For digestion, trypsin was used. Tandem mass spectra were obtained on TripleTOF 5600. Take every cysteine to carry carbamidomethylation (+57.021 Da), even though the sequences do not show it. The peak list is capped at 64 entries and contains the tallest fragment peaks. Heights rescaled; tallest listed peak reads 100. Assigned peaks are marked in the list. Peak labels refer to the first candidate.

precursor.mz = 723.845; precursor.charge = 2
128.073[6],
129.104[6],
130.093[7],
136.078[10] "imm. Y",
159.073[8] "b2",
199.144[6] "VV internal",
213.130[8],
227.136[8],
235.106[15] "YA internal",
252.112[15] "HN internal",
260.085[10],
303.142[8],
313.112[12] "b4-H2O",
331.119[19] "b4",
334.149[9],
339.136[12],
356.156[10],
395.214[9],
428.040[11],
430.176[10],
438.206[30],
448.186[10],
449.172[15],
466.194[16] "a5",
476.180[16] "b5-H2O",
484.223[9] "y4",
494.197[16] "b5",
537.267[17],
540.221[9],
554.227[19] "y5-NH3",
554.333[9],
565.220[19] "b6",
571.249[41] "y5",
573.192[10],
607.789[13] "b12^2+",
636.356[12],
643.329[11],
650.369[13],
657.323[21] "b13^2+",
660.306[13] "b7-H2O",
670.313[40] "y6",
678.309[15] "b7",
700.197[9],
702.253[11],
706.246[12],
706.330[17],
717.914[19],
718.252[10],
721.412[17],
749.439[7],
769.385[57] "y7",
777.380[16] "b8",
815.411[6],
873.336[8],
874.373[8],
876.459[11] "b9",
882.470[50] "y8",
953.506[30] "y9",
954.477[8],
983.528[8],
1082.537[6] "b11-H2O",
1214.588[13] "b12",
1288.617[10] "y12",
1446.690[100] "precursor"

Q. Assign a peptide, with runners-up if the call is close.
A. ASGDYAIVVSHNVD (prob. 99%)

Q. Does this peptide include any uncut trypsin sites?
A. None present.

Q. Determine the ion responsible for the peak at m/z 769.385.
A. m/z 769.385 is y7: the last 7 residues (VVSHNVD), charge 1+.

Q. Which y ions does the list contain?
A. y4, y5, y6, y7, y8, y9 and y12.

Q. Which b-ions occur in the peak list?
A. b2, b4, b5, b6, b7, b8, b9, b12 and b13.